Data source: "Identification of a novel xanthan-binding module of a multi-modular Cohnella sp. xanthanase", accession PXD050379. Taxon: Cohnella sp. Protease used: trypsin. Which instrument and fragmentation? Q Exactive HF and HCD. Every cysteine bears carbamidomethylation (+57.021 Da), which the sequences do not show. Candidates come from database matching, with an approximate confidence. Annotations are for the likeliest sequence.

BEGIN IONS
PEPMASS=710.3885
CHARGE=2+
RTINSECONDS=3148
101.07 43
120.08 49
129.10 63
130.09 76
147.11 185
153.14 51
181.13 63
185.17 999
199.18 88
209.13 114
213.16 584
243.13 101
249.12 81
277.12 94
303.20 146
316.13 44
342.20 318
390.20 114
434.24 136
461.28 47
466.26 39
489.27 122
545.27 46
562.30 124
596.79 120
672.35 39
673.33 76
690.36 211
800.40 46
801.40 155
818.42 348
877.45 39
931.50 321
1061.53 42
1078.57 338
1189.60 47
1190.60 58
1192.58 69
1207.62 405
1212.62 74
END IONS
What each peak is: 185.17 [a2], 213.16 [b2], 1207.62 [y10], 818.42 [y7], 1078.57 [y9], 931.50 [y8], 342.20 [b3], 690.36 [y6], 147.11 [y1], 801.40 [y7-NH3], 303.20 [y3], 434.24 [y4], 562.30 [y5], 489.27 [b4], 390.20 [internal-IEF], 243.13 [internal-IE], 277.12 [internal-EF], 249.12 [internal-EF-CO], 130.09 [y1-NH3], 673.33 [y6-NH3], 129.10 [y1-H2O], 1190.60 [y10-H2O iso1], 120.08 [immonium F], 1189.60 [y10-H2O], 461.28 [a4], 545.27 [y5-NH3], 101.07 [immonium Q], 466.26 [y8^2]
Shortlist:
* VIEFLQQQMGVK (0.99)
Molecular formula: C64H106N16O18S
Theoretical neutral mass: 1418.7592 Da
Precursor error: +2.3 ppm
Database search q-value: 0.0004
Source protein: Isocitrate dehydrogenase [NADP] (icd, A0ABT6TD27)
Position in protein: 175-186
Residues the ladder does not order: V1-I2, G10-V11